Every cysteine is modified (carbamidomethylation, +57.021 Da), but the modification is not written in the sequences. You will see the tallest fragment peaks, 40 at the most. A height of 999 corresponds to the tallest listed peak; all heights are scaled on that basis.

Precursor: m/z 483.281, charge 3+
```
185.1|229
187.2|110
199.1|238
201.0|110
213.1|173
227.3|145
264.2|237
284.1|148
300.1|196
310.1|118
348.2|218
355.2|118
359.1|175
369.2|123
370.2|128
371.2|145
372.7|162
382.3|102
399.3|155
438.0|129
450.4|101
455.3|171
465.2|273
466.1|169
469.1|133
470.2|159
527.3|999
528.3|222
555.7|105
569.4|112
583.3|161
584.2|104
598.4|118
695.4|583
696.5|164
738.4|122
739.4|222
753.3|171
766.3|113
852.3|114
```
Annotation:
- 527.3: y5
- 695.4: y7
- 264.2: y5(2+)
- 185.1: b2
- 528.3: y5 isotope
- 348.2: y7(2+)
- 359.1: y3
- 753.3: b8
- 696.5: y7 isotope
- 583.3: b6
- 399.3: b4
- 284.1: b3
- 469.1: y10(2+)
- 598.4: y6
- 766.3: y8
Peptide call: ALVDLAVAPAPAPSR
Match probability: 99%
Monoisotopic mass: 1446.8195 Da
Matched intensity: 51%
Bonds covered: 10 of 14
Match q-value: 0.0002
Precursor neutral mass: 1446.821 Da
Order not fixed by the main ion series: A1-L2, P11-A12, P13-R15

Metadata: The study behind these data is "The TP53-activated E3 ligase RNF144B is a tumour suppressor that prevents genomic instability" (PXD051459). Origin (species): Mus musculus. Recorded for this sample: material: oncogene-expressing (E1A, HRas G12V) mouse embryonic fibroblasts; genotype: Rnf144b knockdown (shRNA); medium: DMEM with 10% FBS. The digestion used trypsin. The instrument in this experiment was Orbitrap Eclipse; ions were fragmented by HCD. The fragment scans are low resolution (about ±0.5 m/z).